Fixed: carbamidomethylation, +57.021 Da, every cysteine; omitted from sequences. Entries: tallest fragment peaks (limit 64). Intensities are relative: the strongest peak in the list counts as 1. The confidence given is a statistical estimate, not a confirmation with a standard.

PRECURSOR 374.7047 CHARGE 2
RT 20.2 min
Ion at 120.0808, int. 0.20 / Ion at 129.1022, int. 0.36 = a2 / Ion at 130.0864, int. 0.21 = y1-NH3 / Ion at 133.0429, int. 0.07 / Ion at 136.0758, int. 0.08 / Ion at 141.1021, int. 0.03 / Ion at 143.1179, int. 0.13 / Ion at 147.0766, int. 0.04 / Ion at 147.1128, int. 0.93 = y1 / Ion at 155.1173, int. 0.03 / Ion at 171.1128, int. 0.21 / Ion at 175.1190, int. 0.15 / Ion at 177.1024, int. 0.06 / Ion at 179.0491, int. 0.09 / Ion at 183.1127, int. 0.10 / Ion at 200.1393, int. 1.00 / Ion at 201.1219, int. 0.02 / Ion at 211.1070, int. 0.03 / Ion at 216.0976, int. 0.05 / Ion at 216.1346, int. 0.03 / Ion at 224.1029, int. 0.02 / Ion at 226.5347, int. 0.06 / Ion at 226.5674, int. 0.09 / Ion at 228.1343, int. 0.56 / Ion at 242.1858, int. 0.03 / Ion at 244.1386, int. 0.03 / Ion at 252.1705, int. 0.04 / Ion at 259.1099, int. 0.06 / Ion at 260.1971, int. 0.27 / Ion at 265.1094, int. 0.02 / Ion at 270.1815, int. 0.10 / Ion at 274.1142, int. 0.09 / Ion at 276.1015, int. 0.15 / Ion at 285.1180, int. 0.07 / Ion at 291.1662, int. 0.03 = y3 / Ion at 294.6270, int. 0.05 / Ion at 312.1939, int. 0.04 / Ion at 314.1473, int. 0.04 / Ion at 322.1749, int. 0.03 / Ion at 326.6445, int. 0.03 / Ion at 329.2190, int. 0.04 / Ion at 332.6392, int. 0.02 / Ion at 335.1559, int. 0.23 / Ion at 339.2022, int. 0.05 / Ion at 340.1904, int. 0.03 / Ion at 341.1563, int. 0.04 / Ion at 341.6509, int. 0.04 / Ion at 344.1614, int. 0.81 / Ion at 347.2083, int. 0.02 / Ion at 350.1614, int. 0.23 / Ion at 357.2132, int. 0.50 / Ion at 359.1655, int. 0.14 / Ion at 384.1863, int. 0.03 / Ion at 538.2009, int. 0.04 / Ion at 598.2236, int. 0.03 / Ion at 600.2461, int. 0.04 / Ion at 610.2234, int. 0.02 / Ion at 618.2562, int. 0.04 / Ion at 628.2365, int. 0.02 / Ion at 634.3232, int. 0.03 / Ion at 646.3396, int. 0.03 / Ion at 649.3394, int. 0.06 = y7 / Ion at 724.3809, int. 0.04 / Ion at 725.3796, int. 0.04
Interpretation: VGGMISGK
Probability correct: 80%
Other possibilities: -
Precursor neutral mass: 747.395 Da

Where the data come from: The sample was sourced from Fervidobacterium pennivorans DSM 9078. Experimental condition: strain: DSM 9078; genome: CP003260. Protease: trypsin. Measurements were performed with Orbitrap Exploris 480 as the instrument.